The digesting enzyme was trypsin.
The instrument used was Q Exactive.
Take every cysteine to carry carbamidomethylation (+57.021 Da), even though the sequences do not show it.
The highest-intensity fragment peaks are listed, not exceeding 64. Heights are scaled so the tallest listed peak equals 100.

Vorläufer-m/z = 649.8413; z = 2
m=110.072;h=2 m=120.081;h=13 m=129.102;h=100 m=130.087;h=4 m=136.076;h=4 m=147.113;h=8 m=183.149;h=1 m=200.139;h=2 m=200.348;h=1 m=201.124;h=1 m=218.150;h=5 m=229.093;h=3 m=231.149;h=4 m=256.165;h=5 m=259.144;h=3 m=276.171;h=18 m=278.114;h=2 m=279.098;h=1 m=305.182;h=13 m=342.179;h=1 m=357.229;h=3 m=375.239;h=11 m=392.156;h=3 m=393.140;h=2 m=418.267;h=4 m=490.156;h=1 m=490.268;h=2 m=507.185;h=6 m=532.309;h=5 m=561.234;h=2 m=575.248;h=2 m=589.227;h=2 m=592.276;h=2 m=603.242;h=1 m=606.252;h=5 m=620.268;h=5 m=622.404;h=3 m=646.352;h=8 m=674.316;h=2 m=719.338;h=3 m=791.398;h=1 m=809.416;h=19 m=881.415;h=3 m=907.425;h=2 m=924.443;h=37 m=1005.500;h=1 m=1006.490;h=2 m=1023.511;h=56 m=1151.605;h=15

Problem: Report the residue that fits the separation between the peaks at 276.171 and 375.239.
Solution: Observed 99.068, residue mass 99.068, matched to valine (V).

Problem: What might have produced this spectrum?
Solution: FKVDYNNISAK (prob. 0.99)

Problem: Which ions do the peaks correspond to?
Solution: 147.113 [y1], 218.150 [y2], 305.182 [y3], 418.267 [y4], 532.309 [y5], 646.352 [y6], 809.416 [y7], 924.443 [y8], 1023.511 [y9], 1151.605 [y10], 276.171 [b2], 375.239 [b3], 490.268 [b4], 881.415 [b7], 129.102 [y1-H2O], 130.087 [y1-NH3], 200.139 [y2-H2O], 201.124 [y2-NH3], 791.398 [y7-H2O], 1005.500 [y9-H2O], 1006.490 [y9-NH3], 259.144 [b2-NH3], 357.229 [b3-H2O], 229.093 [internal NN], 278.114 [internal YN], 279.098 [internal DY], 342.179 [internal NNI], 392.156 [internal YNN], 393.140 [internal DYN], 507.185 [internal DYNN], 120.081 [imm. F], 136.076 [imm. Y]

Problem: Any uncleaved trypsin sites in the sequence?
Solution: Total missed: 1 (after K2).

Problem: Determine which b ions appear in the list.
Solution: b2, b3, b4 and b7.

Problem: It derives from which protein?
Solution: Type I restriction enzyme endonuclease subunit (hsdR, A0A0B7GXH1, Treponema phagedenis), residues 482 to 492 (not unique: other genes encoding it, 1).

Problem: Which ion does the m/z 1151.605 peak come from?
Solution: Identity of m/z 1151.605: y10 - the last 10 residues (KVDYNNISAK), charge 1+.